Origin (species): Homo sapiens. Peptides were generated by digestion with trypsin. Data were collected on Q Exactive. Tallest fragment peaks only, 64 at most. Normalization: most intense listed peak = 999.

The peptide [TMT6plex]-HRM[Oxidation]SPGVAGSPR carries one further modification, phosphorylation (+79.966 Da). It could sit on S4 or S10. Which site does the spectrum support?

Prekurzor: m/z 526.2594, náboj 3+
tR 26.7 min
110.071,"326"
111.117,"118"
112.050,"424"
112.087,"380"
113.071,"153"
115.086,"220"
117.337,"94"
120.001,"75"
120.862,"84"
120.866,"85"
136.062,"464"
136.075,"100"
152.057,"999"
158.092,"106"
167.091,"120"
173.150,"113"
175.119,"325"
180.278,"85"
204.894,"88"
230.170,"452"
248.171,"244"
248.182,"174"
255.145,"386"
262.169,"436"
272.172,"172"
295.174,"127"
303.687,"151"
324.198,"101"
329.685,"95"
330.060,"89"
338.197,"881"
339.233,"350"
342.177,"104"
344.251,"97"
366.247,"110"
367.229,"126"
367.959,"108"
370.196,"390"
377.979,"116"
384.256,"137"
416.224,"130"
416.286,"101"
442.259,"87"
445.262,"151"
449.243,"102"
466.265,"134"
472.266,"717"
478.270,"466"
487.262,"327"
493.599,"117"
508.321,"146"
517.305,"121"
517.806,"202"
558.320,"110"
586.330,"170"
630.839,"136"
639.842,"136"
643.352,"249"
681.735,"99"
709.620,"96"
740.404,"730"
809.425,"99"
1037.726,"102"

Placement on S4 fits y5 at 487.262, y7 at 643.352 and y8 at 740.404; placement on S10 does not. The site turns out to be S4: [TMT6plex]-HRM[Oxidation]S[Phospho]PGVAGSPR.

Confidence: 0.99
Fragment annotation:
m/z 175.119: y1
m/z 272.172: y2
m/z 416.224: y4
m/z 487.262: y5
m/z 586.330: y6
m/z 643.352: y7
m/z 740.404: y8
m/z 367.229: b1
m/z 262.169: b2^2
m/z 158.092: y1-NH3
m/z 255.145: y2-NH3
m/z 342.177: y3-NH3
m/z 809.425: y9-H3PO4
m/z 370.196: b4-H3PO4^2
m/z 339.233: a1
m/z 493.599: p-H3PO4^3
m/z 110.071: Imm-H
m/z 112.087: Imm-R-NH3
m/z 230.170: whole tag